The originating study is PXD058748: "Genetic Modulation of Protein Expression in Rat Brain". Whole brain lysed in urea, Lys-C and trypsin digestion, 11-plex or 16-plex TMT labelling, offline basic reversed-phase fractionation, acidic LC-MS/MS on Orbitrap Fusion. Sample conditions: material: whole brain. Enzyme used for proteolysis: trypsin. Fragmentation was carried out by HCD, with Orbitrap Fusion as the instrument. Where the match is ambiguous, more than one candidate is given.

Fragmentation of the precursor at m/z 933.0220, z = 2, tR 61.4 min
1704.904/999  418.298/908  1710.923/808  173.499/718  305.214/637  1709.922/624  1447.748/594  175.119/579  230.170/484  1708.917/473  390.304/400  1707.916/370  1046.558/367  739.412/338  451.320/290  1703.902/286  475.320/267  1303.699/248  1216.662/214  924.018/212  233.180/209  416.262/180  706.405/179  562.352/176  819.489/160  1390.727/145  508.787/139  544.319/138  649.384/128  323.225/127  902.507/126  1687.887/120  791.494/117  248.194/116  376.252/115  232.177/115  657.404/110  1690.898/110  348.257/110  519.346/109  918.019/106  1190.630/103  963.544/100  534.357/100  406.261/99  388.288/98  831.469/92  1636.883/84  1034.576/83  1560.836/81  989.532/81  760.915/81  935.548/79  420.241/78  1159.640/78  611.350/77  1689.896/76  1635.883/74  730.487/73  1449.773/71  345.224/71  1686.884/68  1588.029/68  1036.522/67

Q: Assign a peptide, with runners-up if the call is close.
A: (tmtpro)-LGSSGLGSASSIQAAVR (99%)

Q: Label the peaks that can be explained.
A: 175.119 [y1], 345.224 [y3], 416.262 [y4], 544.319 [y5], 657.404 [y6], 831.469 [y8], 902.507 [y9], 989.532 [y10], 1046.558 [y11], 1159.640 [y12], 1216.662 [y13], 1303.699 [y14], 1390.727 [y15], 1447.748 [y16], 418.298 [b1], 475.320 [b2], 562.352 [b3], 649.384 [b4], 706.405 [b5], 819.489 [b6], 963.544 [b8], 1034.576 [b9], 1449.773 [b13], 1190.630 [b11-18], 390.304 [a1], 534.357 [a3], 791.494 [a6], 935.548 [a8], 924.018 [parent-18^2], 305.214 [cleaved tag]

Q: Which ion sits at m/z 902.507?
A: m/z 902.507 = y9; the last 9 residues (ASSIQAAVR), charge 1+.